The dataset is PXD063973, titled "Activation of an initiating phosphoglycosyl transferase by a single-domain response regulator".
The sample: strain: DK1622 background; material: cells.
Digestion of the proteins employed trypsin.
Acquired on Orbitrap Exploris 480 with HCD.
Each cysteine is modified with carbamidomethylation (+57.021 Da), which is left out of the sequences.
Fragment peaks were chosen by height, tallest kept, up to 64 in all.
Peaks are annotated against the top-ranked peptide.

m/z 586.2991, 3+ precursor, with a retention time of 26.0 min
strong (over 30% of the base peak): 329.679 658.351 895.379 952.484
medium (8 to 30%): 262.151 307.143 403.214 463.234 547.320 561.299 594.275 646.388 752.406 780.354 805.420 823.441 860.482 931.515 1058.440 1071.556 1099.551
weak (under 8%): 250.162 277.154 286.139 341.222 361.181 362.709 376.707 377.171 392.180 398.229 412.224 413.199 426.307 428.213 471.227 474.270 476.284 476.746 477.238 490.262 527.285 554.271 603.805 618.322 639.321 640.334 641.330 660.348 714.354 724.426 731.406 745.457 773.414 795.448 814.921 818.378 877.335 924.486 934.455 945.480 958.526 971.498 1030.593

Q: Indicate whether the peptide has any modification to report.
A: Modifications to report: none.

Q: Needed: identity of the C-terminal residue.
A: Residue: arginine (R).

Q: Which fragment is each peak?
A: 361.181 = y_3, 474.270 = y_4, 561.299 = y_5, 658.351 = y_6, 329.679 = y_6^2+, 805.420 = y_7, 403.214 = y_7^2+, 934.455 = y_8, 814.921 = y_15^2+, 471.227 = b_5, 639.321 = b_7, 752.406 = b_8, 376.707 = b_8^2+, 823.441 = b_9, 412.224 = b_9^2+, 952.484 = b_10, 476.746 = b_10^2+, 1099.551 = b_11, 640.334 = y_6-H2O, 641.330 = y_6-NH3, 795.448 = a_9, 924.486 = a_10, 1071.556 = a_11

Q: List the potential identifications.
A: GAADRPALAEFPSLDAR
Posterior probability: 90%
Probable second peptide in the scan: AAVADVVASTLR (2+), giving 428.213 = b_5, 476.284 = y_4, 527.285 = b_6, 547.320 = y_5, 646.388 = y_6, 745.457 = y_7, 860.482 = y_8, 931.515 = y_9, 1030.593 = y_10